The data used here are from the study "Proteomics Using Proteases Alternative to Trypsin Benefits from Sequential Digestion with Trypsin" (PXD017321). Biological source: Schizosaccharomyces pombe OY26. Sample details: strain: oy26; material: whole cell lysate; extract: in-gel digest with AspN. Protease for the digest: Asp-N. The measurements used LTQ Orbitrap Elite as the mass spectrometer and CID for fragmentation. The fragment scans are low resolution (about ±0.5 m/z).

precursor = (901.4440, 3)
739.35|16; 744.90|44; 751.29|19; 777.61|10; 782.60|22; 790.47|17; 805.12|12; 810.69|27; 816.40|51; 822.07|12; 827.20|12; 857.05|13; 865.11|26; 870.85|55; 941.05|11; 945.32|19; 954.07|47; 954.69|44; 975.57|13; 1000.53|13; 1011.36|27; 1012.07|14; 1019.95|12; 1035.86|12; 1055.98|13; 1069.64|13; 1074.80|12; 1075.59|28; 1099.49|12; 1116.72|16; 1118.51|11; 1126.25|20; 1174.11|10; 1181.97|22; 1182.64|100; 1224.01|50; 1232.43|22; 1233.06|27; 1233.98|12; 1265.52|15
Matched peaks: 1118.51 [b10], 790.47 [b14^2], 954.07 [b17^2], 1011.36 [b18^2], 1116.72 [b20-H2O^2]
Call: DMMKAAENQVKFSVDLVNQTITYG
Confidence: good, 90%
Runners-up: none close
Modified residues: none
Chemical formula: C117H188N30O39S2
Share of listed intensity explained: 13%
Taxon: Schizosaccharomyces pombe
Neutral mass: 2701.310 Da